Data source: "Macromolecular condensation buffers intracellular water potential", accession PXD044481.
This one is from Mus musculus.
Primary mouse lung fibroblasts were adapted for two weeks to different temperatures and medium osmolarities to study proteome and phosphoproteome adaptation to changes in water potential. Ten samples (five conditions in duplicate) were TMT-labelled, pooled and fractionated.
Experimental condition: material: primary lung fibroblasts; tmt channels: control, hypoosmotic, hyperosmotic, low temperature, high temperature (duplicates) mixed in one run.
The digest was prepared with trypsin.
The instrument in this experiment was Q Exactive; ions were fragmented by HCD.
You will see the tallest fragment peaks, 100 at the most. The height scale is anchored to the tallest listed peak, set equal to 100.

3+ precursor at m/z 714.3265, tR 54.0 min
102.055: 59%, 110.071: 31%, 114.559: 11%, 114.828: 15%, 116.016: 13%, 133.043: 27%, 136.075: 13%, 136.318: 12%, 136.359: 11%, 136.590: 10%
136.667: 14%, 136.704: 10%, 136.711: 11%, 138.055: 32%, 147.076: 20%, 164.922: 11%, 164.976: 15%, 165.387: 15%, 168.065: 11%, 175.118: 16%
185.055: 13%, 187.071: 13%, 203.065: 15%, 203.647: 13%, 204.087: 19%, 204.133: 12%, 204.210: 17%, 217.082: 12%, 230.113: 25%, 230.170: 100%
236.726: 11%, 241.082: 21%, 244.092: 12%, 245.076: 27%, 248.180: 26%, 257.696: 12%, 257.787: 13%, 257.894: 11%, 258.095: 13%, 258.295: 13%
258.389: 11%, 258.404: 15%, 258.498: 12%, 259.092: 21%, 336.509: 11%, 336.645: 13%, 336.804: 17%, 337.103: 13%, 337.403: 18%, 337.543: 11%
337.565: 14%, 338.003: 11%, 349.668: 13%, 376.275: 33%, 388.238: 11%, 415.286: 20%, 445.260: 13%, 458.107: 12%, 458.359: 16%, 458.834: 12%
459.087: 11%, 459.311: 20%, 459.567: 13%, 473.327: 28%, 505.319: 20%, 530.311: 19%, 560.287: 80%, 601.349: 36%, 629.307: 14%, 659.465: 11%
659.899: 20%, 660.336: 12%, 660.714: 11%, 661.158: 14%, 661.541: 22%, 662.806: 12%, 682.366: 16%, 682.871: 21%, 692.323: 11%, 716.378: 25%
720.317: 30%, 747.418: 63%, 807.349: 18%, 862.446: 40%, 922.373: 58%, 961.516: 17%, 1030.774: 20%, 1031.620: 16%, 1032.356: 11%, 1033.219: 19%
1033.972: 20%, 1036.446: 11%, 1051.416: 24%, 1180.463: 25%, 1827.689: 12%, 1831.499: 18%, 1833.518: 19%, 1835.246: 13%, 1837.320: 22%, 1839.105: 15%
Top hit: [TMT6plex]-GTGDC[Carbamidomethyl]SDEEVDGK[TMT6plex]ADGA
How sure: 0.99
Mods: a TMT 6/10/11-plex tag on the N-terminus, carbamidomethylation on C5 and a TMT 6/10/11-plex tag on K13
Chemical formula: C79[13C]8H139N21[15N]2O37S
Precursor mass error: -2.6 ppm
Explained intensity: 34%
Bond coverage: 11 of 16
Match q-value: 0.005
Protein's organism: Mus musculus
Observed mass: 2139.958 Da
Specificity: one end was not made by the enzyme
Peak annotations: 147.08: y2; 747.42: y6; 862.45: y7; 961.52: y8; 388.24: b2; 445.26: b3; 560.29: b4; 720.32: b5; 807.35: b6; 922.37: b7; 1051.42: b8; 1180.46: b9; 244.09: y3-H2O; 692.32: a5; 530.31: DGK[TMT6plex] internal; 601.35: DGK[TMT6plex]A internal; 102.06: immonium E; 133.04: immonium C(cam); 230.17: intact tag